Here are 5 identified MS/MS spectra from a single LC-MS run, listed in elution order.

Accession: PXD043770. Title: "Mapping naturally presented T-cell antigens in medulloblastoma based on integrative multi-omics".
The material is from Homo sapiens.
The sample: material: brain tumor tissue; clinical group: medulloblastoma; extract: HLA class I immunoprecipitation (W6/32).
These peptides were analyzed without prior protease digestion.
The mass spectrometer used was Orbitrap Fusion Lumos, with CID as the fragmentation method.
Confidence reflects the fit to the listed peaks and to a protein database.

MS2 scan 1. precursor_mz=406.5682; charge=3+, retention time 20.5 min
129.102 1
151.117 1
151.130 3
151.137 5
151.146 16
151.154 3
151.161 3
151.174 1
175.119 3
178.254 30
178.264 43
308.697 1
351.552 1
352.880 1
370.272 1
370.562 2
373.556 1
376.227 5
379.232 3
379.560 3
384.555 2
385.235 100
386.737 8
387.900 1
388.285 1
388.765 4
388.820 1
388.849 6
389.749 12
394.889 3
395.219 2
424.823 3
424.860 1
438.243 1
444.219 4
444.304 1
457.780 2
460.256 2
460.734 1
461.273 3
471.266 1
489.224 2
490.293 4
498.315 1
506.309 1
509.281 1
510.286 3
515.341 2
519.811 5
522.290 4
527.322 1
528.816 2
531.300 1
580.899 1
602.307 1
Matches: {"M[Oxidation]RANITAIRR": "90%"}
Explained intensity: 38%
Species: Homo sapiens
Stretches of unproven order: M1-R2, A3-N4, I8-R9
Peaks accounted for: 175.119 y1, 308.697 y5++, 385.235 precursor-CH4SO+++, 444.304 y3, 457.780 y8++, 489.224 b4, 498.315 y4-NH3, 515.341 y4, 522.290 b9++, 527.322 y9-NH3++, 602.307 b5

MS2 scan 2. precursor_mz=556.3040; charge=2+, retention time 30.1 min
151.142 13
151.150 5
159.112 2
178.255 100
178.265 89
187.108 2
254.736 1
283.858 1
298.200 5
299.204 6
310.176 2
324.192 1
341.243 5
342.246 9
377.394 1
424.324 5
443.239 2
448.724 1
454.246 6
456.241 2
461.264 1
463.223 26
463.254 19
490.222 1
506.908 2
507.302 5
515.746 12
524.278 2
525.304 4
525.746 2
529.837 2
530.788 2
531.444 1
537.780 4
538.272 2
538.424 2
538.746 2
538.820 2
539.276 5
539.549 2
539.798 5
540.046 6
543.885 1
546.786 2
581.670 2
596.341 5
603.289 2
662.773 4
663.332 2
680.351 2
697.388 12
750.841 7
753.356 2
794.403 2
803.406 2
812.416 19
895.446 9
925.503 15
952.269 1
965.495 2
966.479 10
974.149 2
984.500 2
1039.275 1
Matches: {"SVIDTASKYK": "99%"}
Explained intensity: 19%
Species: Homo sapiens
Stretches of unproven order: S1-V2, S7-K8
Peaks accounted for: 159.112 a2, 187.108 b2, 310.176 y2, 454.246 y8-H2O++, 463.254 y8++, 525.304 y4, 596.341 y5, 697.388 y6, 794.403 y7-H2O, 812.416 y7, 925.503 y8, 965.495 b9

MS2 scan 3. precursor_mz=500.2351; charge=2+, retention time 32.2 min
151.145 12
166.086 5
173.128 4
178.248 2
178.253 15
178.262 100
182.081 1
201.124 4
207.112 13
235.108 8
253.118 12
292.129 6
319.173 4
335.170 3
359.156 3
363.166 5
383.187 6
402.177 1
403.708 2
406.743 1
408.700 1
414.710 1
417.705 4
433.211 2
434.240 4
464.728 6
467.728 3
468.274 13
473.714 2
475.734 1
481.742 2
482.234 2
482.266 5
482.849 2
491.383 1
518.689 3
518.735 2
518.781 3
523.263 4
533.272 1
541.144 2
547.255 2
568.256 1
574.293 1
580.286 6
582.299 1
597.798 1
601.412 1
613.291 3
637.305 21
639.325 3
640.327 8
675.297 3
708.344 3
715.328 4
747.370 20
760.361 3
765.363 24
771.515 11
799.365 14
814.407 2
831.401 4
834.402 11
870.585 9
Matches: {"SFGAGGGFGSR": "98%"}
Explained intensity: 24%
Species: Homo sapiens
Stretches of unproven order: S1-F2, G7-F8, G9-R11
Peaks accounted for: 207.112 a2, 235.108 b2, 292.129 b3, 319.173 y3, 335.170 a4, 363.166 b4, 383.187 y9++, 402.177 b5-H2O, 523.263 y5, 580.286 y6, 637.305 y7, 708.344 y8, 765.363 y9

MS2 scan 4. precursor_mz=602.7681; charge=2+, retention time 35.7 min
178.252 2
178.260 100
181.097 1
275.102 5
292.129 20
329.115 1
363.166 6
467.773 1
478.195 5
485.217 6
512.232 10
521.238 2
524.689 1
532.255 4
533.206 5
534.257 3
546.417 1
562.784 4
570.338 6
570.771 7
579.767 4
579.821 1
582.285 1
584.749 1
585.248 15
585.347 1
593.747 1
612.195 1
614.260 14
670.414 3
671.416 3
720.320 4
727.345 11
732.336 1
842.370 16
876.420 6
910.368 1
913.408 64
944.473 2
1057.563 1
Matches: {"YQADIERM[Oxidation]Y": "99%"}
Explained intensity: 52%
Species: Homo sapiens
Stretches of unproven order: none
Peaks accounted for: 275.102 b2-NH3, 292.129 b2, 329.115 y2, 363.166 b3, 478.195 b4, 485.217 y3, 512.232 b8++, 521.238 y8++, 570.771 precursor-CH4SO++, 614.260 y4, 720.320 b6, 727.345 y5, 842.370 y6, 876.420 b7, 913.408 y7

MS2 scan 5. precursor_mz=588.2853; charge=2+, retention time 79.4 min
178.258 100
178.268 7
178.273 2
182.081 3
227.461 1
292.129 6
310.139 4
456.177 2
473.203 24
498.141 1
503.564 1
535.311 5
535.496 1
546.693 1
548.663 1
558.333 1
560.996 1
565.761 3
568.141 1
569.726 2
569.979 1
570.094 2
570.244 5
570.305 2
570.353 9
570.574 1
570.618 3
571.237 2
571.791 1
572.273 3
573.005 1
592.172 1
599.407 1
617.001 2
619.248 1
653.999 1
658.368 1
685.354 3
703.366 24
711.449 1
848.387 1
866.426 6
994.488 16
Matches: {"EVVDFLYQY": "99%"}
Explained intensity: 36%
Species: Homo sapiens
Stretches of unproven order: E1-V3, D4-L6
Peaks accounted for: 182.081 y1, 292.129 y2-H2O, 310.139 y2, 456.177 y3-NH3, 473.203 y3, 572.273 b5-H2O, 685.354 b6-H2O, 703.366 b6, 848.387 y6, 866.426 b7, 994.488 b8